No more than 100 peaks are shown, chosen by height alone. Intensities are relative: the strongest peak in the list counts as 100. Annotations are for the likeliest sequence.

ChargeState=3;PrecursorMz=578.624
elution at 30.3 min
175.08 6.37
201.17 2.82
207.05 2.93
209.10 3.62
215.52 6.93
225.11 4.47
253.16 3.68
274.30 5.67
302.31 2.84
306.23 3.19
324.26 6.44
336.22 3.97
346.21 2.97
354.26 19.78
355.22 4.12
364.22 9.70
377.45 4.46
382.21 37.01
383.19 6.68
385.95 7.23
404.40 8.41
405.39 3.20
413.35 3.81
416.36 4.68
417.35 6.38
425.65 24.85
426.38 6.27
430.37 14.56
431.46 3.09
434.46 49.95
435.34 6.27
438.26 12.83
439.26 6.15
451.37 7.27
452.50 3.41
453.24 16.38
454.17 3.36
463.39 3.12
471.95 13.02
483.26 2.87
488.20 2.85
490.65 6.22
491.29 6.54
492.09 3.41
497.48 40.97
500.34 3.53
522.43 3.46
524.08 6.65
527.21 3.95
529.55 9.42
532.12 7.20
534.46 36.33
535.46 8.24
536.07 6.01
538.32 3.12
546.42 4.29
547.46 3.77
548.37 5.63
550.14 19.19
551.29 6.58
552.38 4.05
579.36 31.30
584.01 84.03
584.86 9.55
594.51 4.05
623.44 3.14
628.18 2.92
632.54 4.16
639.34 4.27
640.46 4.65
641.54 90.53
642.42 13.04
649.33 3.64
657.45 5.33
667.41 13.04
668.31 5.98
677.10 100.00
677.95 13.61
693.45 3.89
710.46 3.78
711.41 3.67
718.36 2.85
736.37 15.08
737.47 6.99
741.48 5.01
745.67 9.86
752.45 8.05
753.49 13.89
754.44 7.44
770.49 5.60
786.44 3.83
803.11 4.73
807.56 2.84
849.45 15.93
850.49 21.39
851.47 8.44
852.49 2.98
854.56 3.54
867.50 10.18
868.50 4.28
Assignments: 274.30 y2, 430.37 y3, 770.49 y6, 534.46 y9 2+, 584.01 y10 2+, 641.54 y11 2+, 677.10 y12 2+, 745.67 y13 2+, 497.48 y13 3+, 382.21 b3, 453.24 b4, 667.41 b6, 752.45 y6-H2O, 753.49 y6-NH3, 850.49 y7-NH3, 364.22 b3-H2O, 649.33 b6-H2O, 849.45 b8-H2O, 354.26 a3, 434.46 y7 2+ or b8 2+, 736.37 b7-H2O or y13-H2O 2+, 867.50 y7 or b8, 383.19 b3 isotope, 431.46 y3 isotope, 454.17 b4 isotope, 668.31 b6 isotope, 851.47 y7-NH3 isotope
Peptide: [Acetyl]-SDHADVSLPPQDRVR
ID confidence: 0.99
Modified residues: acetylation on the N-terminus
Elemental formula: C72H116N24O26
Theoretical neutral mass: 1732.8493 Da
Share of listed intensity explained: 59%
Bonds covered: 8 of 14
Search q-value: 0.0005
From protein: STAM-binding protein (Stambp, Q8R424)
Residues: 2-16
Order not fixed by the main ion series: S1-D2, S7-P9, P10-D12, V14-R15

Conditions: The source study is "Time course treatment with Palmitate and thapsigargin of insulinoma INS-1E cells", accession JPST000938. Biological source: Rattus rattus. Recorded for this sample: material: INS-1E insulinoma cells; strain: INS-1E. Peptides were generated by digestion with trypsin. The instrument was LTQ Orbitrap Velos, and the fragmentation method was CID. The fragment scans are low resolution (about ±0.5 m/z).